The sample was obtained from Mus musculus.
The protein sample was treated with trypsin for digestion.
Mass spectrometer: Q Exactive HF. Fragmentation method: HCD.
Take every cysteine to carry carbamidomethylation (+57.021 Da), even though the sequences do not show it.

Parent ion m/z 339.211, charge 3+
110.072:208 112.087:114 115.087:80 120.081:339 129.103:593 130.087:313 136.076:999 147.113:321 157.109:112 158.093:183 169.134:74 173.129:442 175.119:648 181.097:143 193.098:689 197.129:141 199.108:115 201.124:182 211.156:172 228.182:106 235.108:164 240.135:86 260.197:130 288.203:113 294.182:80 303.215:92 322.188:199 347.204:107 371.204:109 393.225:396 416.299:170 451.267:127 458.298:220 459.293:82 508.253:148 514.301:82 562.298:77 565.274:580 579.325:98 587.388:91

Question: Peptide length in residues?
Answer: Residue count: 9.

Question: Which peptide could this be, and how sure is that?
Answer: SIVEKIQAK (prob. 0.99)

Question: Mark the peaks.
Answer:
ion	m/z
y1 +K	147.11
y4 +IQA	459.29
y5 +K	587.39
b2 +SI	201.12
y1-H2O	129.10
y1-NH3	130.09
a2	173.13

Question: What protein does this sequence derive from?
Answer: Reticulon-3 (Rtn3, Q9ES97), residues 946 to 954.

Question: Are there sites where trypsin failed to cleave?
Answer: 1 found, after K5.

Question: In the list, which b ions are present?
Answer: b2.

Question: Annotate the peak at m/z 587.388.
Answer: The peak at m/z 587.388 is y5: the last 5 residues (KIQAK), charge 1+.